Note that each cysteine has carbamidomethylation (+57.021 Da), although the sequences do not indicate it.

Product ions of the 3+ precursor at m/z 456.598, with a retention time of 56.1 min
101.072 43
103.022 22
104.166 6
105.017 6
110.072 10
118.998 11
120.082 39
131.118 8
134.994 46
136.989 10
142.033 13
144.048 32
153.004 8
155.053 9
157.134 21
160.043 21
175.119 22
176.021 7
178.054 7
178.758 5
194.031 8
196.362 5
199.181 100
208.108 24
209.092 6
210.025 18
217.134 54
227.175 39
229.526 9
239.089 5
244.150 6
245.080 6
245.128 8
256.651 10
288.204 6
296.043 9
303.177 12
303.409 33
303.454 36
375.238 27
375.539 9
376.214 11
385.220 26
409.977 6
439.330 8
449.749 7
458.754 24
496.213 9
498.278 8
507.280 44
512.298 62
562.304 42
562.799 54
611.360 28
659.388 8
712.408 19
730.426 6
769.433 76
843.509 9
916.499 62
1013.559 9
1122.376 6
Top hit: LLQPFGTVHSIR (prob. 99%)
Monoisotopic mass: 1366.7721 Da; Share of listed intensity explained: 64%; Cleavages seen: 10 of 11; Protein: RRM domain-containing protein (Dvir\GJ23196, B4M006); Residues: 178-189; Measured neutral mass: 1366.772 Da
Annotated peaks: [(101.072, "imm(Q)"), (110.072, "imm(H)"), (120.082, "imm(F)"), (175.119, "y(1)"), (199.181, "a(2)"), (217.134, "internal PF-CO"), (227.175, "b(2)"), (245.128, "internal PF"), (256.651, "y(4)²⁺"), (288.204, "y(2)"), (375.238, "y(3)"), (376.214, "y(7)-H2O²⁺"), (385.220, "y(7)²⁺"), (449.749, "y(8)-H2O²⁺"), (458.754, "y(8)²⁺"), (498.278, "y(9)-H2O²⁺"), (507.280, "y(9)²⁺"), (512.298, "y(4)"), (562.304, "y(10)-H2O²⁺"), (562.799, "y(10)-NH3²⁺"), (611.360, "y(5)"), (712.408, "y(6)"), (769.433, "y(7)"), (916.499, "y(8)"), (1013.559, "y(9)")]

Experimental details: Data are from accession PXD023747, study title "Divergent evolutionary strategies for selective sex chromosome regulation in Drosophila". The sample was sourced from Drosophila virilis. Sample details: treatment: FLAG pull-down of MSL2vir-FLAG; extract: anti-FLAG affinity purification, on-bead tryptic digest. Cleaved with trypsin. Mass spectrometer Q Exactive HF, fragmentation HCD.